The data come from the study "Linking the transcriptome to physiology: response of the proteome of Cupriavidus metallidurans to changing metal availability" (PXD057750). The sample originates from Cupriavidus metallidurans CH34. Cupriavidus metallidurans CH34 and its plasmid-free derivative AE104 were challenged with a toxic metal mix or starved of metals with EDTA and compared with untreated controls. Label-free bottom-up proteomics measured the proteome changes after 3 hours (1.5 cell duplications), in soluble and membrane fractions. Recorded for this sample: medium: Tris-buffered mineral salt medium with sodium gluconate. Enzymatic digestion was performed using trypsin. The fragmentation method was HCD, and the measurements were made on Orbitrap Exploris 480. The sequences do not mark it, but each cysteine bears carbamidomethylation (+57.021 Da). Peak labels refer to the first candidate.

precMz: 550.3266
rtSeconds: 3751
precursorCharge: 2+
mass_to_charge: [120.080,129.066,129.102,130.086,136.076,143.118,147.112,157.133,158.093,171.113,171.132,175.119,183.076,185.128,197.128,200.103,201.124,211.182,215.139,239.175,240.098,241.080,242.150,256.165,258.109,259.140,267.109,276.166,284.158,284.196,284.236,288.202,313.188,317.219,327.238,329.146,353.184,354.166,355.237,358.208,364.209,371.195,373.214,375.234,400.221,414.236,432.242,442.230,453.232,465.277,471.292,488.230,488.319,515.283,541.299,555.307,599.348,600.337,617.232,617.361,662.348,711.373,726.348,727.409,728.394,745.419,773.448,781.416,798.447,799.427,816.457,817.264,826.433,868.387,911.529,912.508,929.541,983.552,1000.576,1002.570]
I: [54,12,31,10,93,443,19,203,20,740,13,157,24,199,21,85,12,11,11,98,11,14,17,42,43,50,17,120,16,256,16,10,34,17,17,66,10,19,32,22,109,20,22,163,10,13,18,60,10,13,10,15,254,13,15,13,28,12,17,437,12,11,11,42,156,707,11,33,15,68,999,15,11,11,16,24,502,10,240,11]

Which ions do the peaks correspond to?
175.12: y1
276.17: y2
375.23: y3
488.32: y4
617.36: y5
745.42: y6
373.21: y6^2+
816.46: y7
929.54: y8
465.28: y8^2+
1000.58: y9
171.11: b2
284.20: b3
355.24: b4
158.09: y1-17
259.14: y2-17
358.21: y3-17
471.29: y4-17
599.35: y5-18
600.34: y5-17
727.41: y6-18
728.39: y6-17
364.21: y6-18^2+
798.45: y7-18
799.43: y7-17
400.22: y7-17^2+
911.53: y8-18
912.51: y8-17
983.55: y9-17
143.12: a2
327.24: a4
157.13: internal-AL-28
185.13: internal-AL
200.10: internal-AQ
201.12: internal-VT
240.10: internal-QE-18
256.17: internal-ALA
258.11: internal-QE
313.19: internal-LAQ
329.15: internal-AQE
353.18: internal-QEI-18
371.20: internal-QEI
442.23: internal-LAQE

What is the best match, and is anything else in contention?
VALAQEIVTR
Chance of being right: 0.99

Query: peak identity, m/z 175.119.
The annotation at m/z 175.119 is y1, which stands for the last residue (R), charge 1+.

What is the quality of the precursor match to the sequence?
-1.0 ppm, based on a calculated m/z of 550.3271.

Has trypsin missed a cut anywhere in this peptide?
No.